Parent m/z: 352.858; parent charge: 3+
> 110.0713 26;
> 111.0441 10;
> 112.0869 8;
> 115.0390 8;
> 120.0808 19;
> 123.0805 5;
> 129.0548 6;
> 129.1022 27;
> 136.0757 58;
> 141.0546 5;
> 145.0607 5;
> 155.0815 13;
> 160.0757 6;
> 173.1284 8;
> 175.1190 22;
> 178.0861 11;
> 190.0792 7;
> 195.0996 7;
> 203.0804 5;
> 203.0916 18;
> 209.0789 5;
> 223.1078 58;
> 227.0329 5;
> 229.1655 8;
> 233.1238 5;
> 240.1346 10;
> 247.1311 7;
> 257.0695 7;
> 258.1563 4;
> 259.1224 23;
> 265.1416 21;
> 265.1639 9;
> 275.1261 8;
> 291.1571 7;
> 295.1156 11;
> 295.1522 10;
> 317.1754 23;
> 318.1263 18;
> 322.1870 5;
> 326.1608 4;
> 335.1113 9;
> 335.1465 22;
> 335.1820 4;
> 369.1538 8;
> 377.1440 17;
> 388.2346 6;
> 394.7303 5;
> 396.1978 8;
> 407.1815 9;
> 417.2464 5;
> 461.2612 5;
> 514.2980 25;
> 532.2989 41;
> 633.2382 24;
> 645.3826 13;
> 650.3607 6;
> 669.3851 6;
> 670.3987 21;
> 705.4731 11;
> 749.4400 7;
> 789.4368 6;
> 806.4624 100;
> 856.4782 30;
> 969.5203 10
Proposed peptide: SYGSLARFR
Certainty: very strong
Formula: C47H73N15O13 | Monoisotopic mass: 1055.5512 Da | Explained intensity: 41% | Bond coverage: 5 of 8 | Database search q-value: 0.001 | Protein match: Proteasome subunit beta type-4 (PSMB4, P28070) | Protein positions: 74-82 | Taxon: Homo sapiens | Measured neutral mass: 1055.552 Da
Fragment ions: 112.0869 -> immonium R-NH3; 120.0808 -> immonium F; 136.0757 -> immonium Y; 175.1190 -> y_1; 223.1078 -> a_2; 322.1870 -> y_2; 377.1440 -> b_4-H2O; 394.7303 -> y_7-H2O(2+); 461.2612 -> y_3-NH3; 532.2989 -> y_4-NH3; 645.3826 -> y_5-NH3; 749.4400 -> y_6; 789.4368 -> y_7-NH3; 806.4624 -> y_7; 969.5203 -> y_8

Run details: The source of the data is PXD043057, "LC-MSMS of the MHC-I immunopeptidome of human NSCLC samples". Organism: Homo sapiens. Proteogenomic study of the MHC class I immunopeptidome of primary non-small cell lung cancer tumors, using sample-specific RNA-seq databases to identify MHC I-associated peptides and classify them as mutated or unmutated tumor antigens. All runs are tumor samples from individual patients, some injected twice, with no treatment or control groups. Recorded for this sample: material: lung tumor tissue; clinical group: non-small cell lung carcinoma; extract: MHC class I immunoprecipitation (W6/32), eluted peptides. Which protease was used? None; the peptides were measured undigested. Spectra were acquired on orbitrap.